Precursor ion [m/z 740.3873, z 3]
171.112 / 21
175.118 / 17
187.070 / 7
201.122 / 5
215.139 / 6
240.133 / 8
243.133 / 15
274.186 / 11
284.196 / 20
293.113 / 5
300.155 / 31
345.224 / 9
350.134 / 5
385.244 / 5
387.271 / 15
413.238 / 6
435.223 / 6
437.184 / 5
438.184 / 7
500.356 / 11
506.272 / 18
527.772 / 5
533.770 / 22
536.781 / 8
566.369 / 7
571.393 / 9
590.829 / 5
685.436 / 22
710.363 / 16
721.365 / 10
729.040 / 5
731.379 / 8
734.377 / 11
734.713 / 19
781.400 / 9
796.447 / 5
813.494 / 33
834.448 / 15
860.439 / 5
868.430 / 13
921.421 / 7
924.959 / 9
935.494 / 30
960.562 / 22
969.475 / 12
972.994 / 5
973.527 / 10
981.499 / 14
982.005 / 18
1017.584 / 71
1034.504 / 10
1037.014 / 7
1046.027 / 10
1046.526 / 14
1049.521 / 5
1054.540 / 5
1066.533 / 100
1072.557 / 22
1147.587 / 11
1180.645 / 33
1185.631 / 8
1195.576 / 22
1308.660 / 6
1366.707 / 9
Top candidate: KEIEEYELLHTLNFDAVR (confidence 99%)
Mods: none
Formula: C100H155N25O32
Theoretical neutral mass: 2218.1270 Da
Precursor mass error: +5.9 ppm
Matched intensity: 31%
Bond coverage: 13 of 17
Species: Homo sapiens
Residues the ladder does not order: E5-E7, N13-D15
Peak assignments: 175.118 is y1, 240.133 is b2-H2O, 274.186 is y2, 345.224 is y3, 527.772 is y9-H2O++, 536.781 is y9++, 721.365 is y6, 734.377 is prec-H2O+++, 734.713 is prec-NH3+++, 834.448 is y7, 860.439 is y14++, 921.421 is b7, 924.959 is y15++, 935.494 is y8, 972.994 is y16-NH3++, 981.499 is y16++, 982.005 is y16++ 13C, 1034.504 is b8, 1037.014 is y17-H2O++, 1046.027 is y17++, 1046.526 is y17++ 13C, 1054.540 is y9-H2O, 1072.557 is y9, 1147.587 is b9, 1185.631 is y10

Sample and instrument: The biological material was derived from Homo sapiens. Conditions of this sample: strain: HEK-293T; material: cells; genotype: Flag-CDK4 overexpression; treatment: anti-Flag immunoprecipitation; time: 48 h after transfection; extract: Flag M2-agarose pull-down, SDS-PAGE. The enzyme used for digestion was trypsin. The instrument in this experiment was Orbitrap Fusion Lumos; ions were fragmented by HCD.